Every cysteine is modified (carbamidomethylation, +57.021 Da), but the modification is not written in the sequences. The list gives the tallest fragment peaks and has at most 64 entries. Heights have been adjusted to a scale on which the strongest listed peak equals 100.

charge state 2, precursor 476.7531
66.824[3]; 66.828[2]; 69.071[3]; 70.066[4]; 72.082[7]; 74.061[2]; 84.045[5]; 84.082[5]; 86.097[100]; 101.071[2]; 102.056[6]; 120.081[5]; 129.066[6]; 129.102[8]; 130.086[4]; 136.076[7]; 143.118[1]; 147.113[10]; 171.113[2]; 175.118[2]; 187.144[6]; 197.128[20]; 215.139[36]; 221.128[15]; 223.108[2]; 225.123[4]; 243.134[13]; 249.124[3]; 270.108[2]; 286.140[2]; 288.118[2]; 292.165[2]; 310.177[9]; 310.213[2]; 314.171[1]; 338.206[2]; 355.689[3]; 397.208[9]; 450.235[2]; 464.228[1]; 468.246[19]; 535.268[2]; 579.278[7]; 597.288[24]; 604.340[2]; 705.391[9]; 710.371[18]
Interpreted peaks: 147.11 (y1 +K) | 310.18 (y2 +Y) | 397.21 (y3 +S) | 468.25 (y4 +A) | 597.29 (y5 +E) | 710.37 (y6 +I) | 355.69 (y6^2) | 243.13 (b2 +EI) | 129.10 (y1-18) | 130.09 (y1-17) | 292.17 (y2-18) | 450.24 (y4-18) | 579.28 (y5-18) | 225.12 (b2-18) | 338.21 (b3-18) | 102.06 (a1) | 215.14 (a2) | 270.11 (int EAS-18) | 288.12 (int EAS) | 314.17 (int IEA) | 84.05 (imm(E-18)) | 84.08 (imm(K-17)) | 86.10 (imm(L/I)) | 136.08 (imm(Y))
Proposed peptide: EIIEASYK
Probability: 0.99
Modified residues: none
Molecular formula: C43H69N9O15
Calculated monoisotopic mass: 951.4913 Da
Intensity explained: 74%
Backbone bonds with an ion: 6 of 7
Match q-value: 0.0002
Source protein: Small ribosomal subunit protein uS13 (rpsM, Q1D751)
Protein positions: 58-65
Residues the ladder does not order: E1-I2

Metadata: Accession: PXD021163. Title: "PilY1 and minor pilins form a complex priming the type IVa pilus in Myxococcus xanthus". The sample was prepared from Myxococcus xanthus DK 1622. The sample: strain: DK1622 derivative. Digest: trypsin. Mass spectrometer used: Q Exactive.